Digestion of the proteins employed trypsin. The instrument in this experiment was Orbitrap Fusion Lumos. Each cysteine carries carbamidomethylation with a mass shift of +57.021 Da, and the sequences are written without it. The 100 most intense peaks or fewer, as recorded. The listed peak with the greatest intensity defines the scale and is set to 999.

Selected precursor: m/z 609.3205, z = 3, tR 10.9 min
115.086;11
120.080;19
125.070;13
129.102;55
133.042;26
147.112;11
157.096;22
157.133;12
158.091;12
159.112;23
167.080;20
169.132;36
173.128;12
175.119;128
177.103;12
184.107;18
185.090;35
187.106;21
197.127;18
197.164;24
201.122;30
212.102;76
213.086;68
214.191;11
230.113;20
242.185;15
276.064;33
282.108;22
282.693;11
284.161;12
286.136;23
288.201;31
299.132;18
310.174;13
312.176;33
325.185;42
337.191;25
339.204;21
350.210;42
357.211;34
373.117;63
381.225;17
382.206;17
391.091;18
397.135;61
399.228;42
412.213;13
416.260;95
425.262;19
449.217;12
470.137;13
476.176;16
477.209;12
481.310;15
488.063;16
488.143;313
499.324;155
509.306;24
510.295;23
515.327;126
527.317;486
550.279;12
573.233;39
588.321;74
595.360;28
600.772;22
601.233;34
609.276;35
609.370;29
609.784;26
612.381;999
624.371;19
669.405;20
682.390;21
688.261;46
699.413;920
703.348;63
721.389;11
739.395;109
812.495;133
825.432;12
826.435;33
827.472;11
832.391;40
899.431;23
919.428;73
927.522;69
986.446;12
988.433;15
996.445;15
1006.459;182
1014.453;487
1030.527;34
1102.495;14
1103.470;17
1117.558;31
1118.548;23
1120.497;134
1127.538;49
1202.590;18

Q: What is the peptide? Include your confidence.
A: {"KLDGIPDCDISPVQIR": "99%"}

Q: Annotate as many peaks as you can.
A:
mz,ion
133.042,C(cam) immonium
157.096,internal SP-CO
158.091,y1-NH3
167.080,internal SP-H2O
169.132,internal PV-CO
173.128,internal IS-CO
175.119,y1
185.090,internal SP
197.127,internal PV
201.122,internal IS
213.086,internal PD
214.191,a2
242.185,b2
276.064,internal DC
284.161,internal SPV
288.201,y2
325.185,internal PVQ
339.204,b3-H2O
350.210,y6(2+)
357.211,b3
373.117,internal PDC
391.091,internal DCD
399.228,y3-NH3
416.260,y3
476.176,internal CDIS
488.143,internal PDCD
499.324,a5
509.306,b5-H2O
510.295,b5-NH3
515.327,y4
527.317,b5
595.360,y5-NH3
612.381,y5
624.371,b6
682.390,y6-NH3
688.261,internal PDCDIS
699.413,y6
721.389,b7-H2O
739.395,b7
812.495,y7
899.431,b8
927.522,y8
996.445,b9-H2O
1014.453,b9
1127.538,b10
1202.590,y10

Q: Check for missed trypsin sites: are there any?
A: The enzyme failed to cut after K1, giving a count of 1.

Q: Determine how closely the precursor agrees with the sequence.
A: Theoretical m/z = 609.3207, thus error = -0.4 ppm.

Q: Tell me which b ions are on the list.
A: b2, b3, b5, b6, b7, b8, b9 and b10.